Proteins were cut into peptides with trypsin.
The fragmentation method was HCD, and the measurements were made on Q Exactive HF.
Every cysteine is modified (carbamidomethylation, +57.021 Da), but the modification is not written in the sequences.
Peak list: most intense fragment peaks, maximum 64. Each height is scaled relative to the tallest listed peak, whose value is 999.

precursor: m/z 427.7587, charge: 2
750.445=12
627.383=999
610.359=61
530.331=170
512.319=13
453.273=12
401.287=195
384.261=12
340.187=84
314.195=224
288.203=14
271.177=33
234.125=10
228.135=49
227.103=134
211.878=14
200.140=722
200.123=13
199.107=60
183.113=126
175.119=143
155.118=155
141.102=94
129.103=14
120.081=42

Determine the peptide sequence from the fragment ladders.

Precursor m/z 427.7587, charge 2+, neutral mass 853.503 Da.

The y series is read from the C-terminus and starts from water plus a proton (19.018):
y1 175.119: +156.101 = R
y2 288.203: +113.084 = L/I
y3 401.287: +113.084 = L/I
y4 530.331: +129.044 = E
y5 627.383: +97.052 = P
What remains between the final y ion and the whole peptide (MH+)? 227.13 = a gap consistent with A + R, or L/I + N, or Q + V

Partial sequence: <gap 227.13>PELLR. L stands for leucine or isoleucine, which have the same mass.

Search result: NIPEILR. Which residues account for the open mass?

NI accounts for the 227.13 gap (calc. 227.127).
Its calculated mass is 853.502 Da, and the precursor gives 853.503.

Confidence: almost certain
Fragment annotation:
| m/z | ion |
|---|---|
| 175.12 | y1 |
| 288.20 | y2 |
| 401.29 | y3 |
| 530.33 | y4 |
| 627.38 | y5 |
| 314.20 | y5++ |
| 228.14 | b2 |
| 271.18 | y2-NH3 |
| 384.26 | y3-NH3 |
| 512.32 | y4-H2O |
| 610.36 | y5-NH3 |
| 200.14 | a2 |
| 199.11 | int. PE-CO |
| 227.10 | int. PE |
| 340.19 | int. IPE |
| 453.27 | int. IPEI |